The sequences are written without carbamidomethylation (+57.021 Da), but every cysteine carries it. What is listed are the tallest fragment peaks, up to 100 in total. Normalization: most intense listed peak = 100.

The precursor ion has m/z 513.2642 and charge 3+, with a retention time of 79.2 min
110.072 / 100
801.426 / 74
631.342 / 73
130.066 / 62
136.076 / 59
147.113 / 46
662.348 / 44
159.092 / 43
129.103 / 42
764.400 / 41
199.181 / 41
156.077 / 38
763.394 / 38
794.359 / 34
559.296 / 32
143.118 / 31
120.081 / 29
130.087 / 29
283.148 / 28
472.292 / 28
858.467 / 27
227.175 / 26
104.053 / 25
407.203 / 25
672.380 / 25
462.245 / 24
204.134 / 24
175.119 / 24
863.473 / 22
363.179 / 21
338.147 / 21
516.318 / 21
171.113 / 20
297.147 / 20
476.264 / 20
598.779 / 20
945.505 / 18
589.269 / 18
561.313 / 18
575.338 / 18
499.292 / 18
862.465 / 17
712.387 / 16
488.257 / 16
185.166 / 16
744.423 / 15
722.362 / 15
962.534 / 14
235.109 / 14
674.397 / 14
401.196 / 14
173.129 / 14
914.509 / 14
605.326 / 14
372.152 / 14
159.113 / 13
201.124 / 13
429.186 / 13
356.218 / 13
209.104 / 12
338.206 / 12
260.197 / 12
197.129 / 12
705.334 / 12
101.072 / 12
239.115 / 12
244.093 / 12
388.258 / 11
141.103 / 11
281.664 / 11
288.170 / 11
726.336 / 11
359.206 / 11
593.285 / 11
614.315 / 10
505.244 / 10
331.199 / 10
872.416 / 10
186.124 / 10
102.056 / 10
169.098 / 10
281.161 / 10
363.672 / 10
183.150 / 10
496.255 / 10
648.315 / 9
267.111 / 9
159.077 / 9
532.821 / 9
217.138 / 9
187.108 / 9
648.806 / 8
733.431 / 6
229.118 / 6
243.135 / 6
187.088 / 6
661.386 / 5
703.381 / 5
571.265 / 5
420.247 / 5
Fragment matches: 101.072 (imm(Q)), 110.072 (imm(H)), 129.103 (y1-H2O), 130.087 (y1-NH3), 147.113 (y1), 159.092 (imm(W)), 171.113 (a2), 260.197 (y2), 297.147 (b5++), 372.152 (internal-DQQ), 388.258 (y3), 407.203 (b4), 499.292 (y4-NH3), 516.318 (y4), 593.285 (b5), 614.315 (y5-NH3), 631.342 (y5), 744.423 (y6), 794.359 (b8), 858.467 (y8), 945.505 (y9)
ID: PTHAWSGGLDQQLK
Probability correct: 0.99
Other candidates: none in contention
Chemical formula: C68H104N20O21
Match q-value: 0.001
Termini: one end was not made by the enzyme
Residues whose order the peaks leave open: P1-A4

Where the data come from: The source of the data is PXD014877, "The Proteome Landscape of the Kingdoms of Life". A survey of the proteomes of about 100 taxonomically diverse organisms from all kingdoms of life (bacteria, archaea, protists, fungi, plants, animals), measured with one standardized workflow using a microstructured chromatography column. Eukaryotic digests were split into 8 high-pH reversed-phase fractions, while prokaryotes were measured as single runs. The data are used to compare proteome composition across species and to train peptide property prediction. Recorded for this sample: organism: Gallus gallus; fraction: high-pH fraction 7. enzyme=trypsin. For these measurements the instrument was Q Exactive and fragmentation was done by HCD.